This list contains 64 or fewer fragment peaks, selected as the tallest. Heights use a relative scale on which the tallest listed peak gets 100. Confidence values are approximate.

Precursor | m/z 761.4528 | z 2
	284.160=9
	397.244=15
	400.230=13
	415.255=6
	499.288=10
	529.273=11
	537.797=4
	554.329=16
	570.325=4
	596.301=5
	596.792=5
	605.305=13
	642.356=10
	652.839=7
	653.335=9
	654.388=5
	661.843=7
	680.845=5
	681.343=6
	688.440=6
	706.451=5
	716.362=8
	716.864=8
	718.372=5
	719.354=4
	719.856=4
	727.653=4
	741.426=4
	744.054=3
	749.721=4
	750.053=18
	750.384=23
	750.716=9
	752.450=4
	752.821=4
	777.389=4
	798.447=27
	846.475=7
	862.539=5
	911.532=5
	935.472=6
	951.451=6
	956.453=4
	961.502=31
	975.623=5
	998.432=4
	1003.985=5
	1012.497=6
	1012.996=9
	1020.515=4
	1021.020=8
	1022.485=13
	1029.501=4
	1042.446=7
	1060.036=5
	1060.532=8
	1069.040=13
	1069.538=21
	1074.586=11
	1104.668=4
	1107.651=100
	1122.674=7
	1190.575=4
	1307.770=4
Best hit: TLSIPVIGVIEPGAR
Confidence in the match: 0.99
Modifications: none
Molecular formula: C69H120N18O20
Precursor mass error: -1.0 ppm
Cleavages seen: 8 of 14
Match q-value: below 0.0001
Organism: Staphylococcus aureus
Precursor neutral mass: 1520.891 Da
Order not shown by the fragments: T1-L2, S3-I4, P5-V6, P12-R15
Fragment ions: 284.160: b3-H2O; 397.244: b4-H2O; 400.230: y4; 415.255: b4; 529.273: y5; 554.329: y11 2+; 642.356: y6; 654.388: y13 2+; 706.451: b7-H2O; 741.426: y7; 752.450: precursor-H2O 2+; 798.447: y8; 862.539: b9-H2O; 911.532: y9; 975.623: b10-H2O; 1104.668: b11-H2O; 1107.651: y11; 1122.674: b11; 1307.770: y13

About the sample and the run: organism=Staphylococcus aureus. The sample: strain: USA300 JE2; material: cells; medium: tryptic soy agar with 100 mM MgCl2; time: 24 h growth; extract: streptavidin enrichment of probe-labelled proteins. Protease used: trypsin. MS instrument: LTQ Orbitrap | fragmentation: CID.